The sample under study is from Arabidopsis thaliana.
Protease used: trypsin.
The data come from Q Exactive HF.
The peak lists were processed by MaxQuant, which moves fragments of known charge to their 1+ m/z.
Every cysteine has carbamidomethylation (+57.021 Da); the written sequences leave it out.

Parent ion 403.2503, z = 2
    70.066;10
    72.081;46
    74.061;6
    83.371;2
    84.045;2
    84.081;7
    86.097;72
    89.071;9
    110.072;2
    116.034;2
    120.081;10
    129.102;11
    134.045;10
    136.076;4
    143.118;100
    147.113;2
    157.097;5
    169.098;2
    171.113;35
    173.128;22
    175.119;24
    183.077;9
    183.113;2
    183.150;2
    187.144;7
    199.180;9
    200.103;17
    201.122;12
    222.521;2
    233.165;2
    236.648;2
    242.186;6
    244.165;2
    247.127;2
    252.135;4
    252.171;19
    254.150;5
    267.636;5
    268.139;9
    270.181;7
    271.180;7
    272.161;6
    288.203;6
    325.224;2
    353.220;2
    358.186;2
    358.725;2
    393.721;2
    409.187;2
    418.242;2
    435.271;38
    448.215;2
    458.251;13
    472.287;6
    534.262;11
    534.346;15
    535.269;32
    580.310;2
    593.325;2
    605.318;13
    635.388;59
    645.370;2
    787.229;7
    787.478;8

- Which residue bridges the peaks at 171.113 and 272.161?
  Subtraction gives 101.048, which matches the residue mass of threonine (T) (101.048).

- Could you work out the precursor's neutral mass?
  Multiplying (m/z − 1.00728) by 2 gives a neutral mass of 804.486 Da.

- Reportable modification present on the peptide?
  No.

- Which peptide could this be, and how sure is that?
  AVTVFIR
Assignment confidence: 98%

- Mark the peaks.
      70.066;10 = ?
    72.081;46 = imm. V
    74.061;6 = imm. T
    83.371;2 = ?
    84.045;2 = ?
    84.081;7 = ?
    86.097;72 = imm. L/I
    89.071;9 = ?
    110.072;2 = ?
    116.034;2 = ?
    120.081;10 = imm. F
    129.102;11 = ?
    134.045;10 = ?
    136.076;4 = ?
    143.118;100 = a2
    147.113;2 = ?
    157.097;5 = ?
    169.098;2 = ?
    171.113;35 = b2
    173.128;22 = int. VT-CO
    175.119;24 = y1
    183.077;9 = ?
    183.113;2 = int. VT-H2O
    183.150;2 = ?
    187.144;7 = ?
    199.180;9 = ?
    200.103;17 = ?
    201.122;12 = int. VT
    222.521;2 = ?
    233.165;2 = ?
    236.648;2 = ?
    242.186;6 = ?
    244.165;2 = a3
    247.127;2 = ?
    252.135;4 = ?
    252.171;19 = ?
    254.150;5 = b3-H2O
    267.636;5 = ?
    268.139;9 = ?
    270.181;7 = ?
    271.180;7 = ?
    272.161;6 = b3
    288.203;6 = y2
    325.224;2 = ?
    353.220;2 = b4-H2O
    358.186;2 = ?
    358.725;2 = y6-H2O(2+)
    393.721;2 = ?
    409.187;2 = ?
    418.242;2 = y3-NH3
    435.271;38 = y3
    448.215;2 = ?
    458.251;13 = ?
    472.287;6 = ?
    534.262;11 = ?
    534.346;15 = y4
    535.269;32 = ?
    580.310;2 = ?
    593.325;2 = ?
    605.318;13 = ?
    635.388;59 = y5
    645.370;2 = ?
    787.229;7 = ?
    787.478;8 = ?

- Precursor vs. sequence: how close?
  We calculate m/z 403.2502, so the error is +0.3 ppm.

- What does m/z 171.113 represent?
  The peak at m/z 171.113 is the ion b2, which here means the first 2 residues (AV), charge 1+.

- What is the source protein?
  T-complex protein 1 subunit epsilon (CCT5, O04450), residues 378 to 384; number of other genes with the same peptide: 1.

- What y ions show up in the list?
  y1, y2, y3, y4 and y5.